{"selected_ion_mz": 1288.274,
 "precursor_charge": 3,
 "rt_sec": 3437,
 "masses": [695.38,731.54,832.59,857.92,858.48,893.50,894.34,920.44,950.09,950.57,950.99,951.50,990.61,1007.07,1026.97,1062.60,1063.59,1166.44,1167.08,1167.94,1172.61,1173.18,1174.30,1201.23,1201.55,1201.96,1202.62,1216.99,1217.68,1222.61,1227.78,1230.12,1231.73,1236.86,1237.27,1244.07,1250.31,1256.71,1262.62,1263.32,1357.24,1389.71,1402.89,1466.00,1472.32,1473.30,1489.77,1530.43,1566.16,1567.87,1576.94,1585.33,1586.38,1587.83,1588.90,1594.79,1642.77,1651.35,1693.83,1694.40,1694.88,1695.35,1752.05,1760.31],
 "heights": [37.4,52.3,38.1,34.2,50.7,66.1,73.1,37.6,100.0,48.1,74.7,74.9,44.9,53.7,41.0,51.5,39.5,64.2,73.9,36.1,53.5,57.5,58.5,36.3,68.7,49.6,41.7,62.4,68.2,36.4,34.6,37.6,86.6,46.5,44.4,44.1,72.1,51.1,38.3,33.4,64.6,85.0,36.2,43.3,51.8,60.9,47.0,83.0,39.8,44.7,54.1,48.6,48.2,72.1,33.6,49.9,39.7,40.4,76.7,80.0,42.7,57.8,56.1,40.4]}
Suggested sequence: TLMMSLQDDDQNAGTTQIIAKPTPNDDDTPFQPSR via the M+1 peak
How sure: 75%
Lower-ranked matches: TLMMSLQDDDQNAGTTQIIAKPTPN[Deamidated]DDDTPFQPSR 5%; other 20%
Either deamidation, or the instrument picked a heavier isotope.
Precursor neutral mass: 3861.800 Da (M+1 peak)
Interpreted peaks under the best match:
731.54 → y_6
832.59 → y_7
920.44 → b_8
950.09 → y_17^2
1062.60 → y_9
1063.59 → y_9+i
1489.77 → y_13
1566.16 → b_29^2

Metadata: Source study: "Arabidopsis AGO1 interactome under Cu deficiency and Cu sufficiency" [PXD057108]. Species of origin: Arabidopsis thaliana. Recorded for this sample: strain: Col-0; material: seedlings; time: 12 days growth; extract: Strep-Tactin affinity purification of TST-AGO1 complexes. The proteins underwent trypsin digestion. MS2 spectra: CID, acquired on Orbitrap Fusion. Fragments were measured at unit resolution, so match them within 0.5 m/z.